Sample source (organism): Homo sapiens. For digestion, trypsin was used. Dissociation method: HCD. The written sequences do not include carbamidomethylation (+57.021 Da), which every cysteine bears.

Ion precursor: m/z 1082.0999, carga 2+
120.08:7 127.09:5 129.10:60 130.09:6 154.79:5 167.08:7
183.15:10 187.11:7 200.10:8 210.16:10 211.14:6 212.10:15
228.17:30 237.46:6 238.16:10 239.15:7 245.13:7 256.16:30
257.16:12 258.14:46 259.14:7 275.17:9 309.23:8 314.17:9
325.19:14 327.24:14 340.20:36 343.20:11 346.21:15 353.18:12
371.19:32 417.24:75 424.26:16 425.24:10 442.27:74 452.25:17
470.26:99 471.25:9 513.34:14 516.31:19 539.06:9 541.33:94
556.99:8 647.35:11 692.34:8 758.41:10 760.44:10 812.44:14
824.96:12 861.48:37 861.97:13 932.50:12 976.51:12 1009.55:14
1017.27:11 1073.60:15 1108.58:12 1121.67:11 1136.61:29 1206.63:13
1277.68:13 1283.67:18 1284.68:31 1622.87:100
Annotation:
275.17: y(2) +QK
346.21: y(3) +A
417.24: y(4) +A
516.31: y(5) +V
647.35: y(6) +M
760.44: y(7) +L
1136.61: y(11)
1283.67: y(12) +F
1622.87: y(15) +PNK
861.48: y(16)^2 +V
228.17: b(2) +VK
327.24: b(3) +V
442.27: b(4) +D
541.33: b(5) +V
129.10: y(1)-H2O
130.09: y(1)-NH3
257.16: y(2)-H2O
258.14: y(2)-NH3
210.16: b(2)-H2O
211.14: b(2)-NH3
309.23: b(3)-H2O
424.26: b(4)-H2O
425.24: b(4)-NH3
1073.60: precursor-NH3^2
200.10: internal AQ
212.10: internal PN
245.13: internal LM
340.20: internal PNK
120.08: F immonium
Proposed peptides:
* VKVDVPNKFGFTALMVAAQK - 99%
PTMs: none
Elemental formula: C100H163N25O26S
Precursor mass error: -3.2 ppm
Intensity explained: 61%
Cleavages seen: 12 of 19
Protein: Fibronectin type 3 and ankyrin repeat domains protein 1 (FANK1, Q8TC84)
Measured neutral mass: 2162.185 Da
Residues whose order the peaks leave open: V1-K2, P6-K8, G10-A13, Q19-K20